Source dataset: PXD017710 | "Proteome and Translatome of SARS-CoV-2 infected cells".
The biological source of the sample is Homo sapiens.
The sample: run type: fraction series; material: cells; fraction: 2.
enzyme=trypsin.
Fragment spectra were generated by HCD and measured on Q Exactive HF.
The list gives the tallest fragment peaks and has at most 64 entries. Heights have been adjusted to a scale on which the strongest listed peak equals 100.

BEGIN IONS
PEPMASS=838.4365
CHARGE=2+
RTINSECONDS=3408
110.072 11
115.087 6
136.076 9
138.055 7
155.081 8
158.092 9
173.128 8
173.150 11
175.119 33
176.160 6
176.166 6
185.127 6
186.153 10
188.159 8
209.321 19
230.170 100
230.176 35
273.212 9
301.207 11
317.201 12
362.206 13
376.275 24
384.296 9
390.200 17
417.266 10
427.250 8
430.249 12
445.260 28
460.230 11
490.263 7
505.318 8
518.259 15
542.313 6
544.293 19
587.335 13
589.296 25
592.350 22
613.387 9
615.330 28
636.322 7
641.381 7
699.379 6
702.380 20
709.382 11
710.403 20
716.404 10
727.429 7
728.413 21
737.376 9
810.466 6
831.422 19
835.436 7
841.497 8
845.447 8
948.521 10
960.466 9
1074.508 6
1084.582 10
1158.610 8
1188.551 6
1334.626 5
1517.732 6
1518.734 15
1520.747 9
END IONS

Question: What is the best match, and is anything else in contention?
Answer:
  (tmt)-C(cam)QALEENNLSLR: high

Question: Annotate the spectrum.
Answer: 158.092 (y1-NH3); 175.119 (y1); 230.170 (tag ion); 362.206 (a1); 390.200 (b1); 490.263 (a2); 518.259 (b2); 544.293 (y9(2+)); 589.296 (b3); 699.379 (y6-NH3); 702.380 (b4); 716.404 (y6); 831.422 (b5); 845.447 (y7); 960.466 (b6); 1074.508 (b7); 1158.610 (y10); 1188.551 (b8)

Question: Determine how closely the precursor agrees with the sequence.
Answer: The theoretical value, m/z 838.4354, yields a relative error of +1.3 ppm.

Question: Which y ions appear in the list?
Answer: y1, y6, y7, y9 and y10.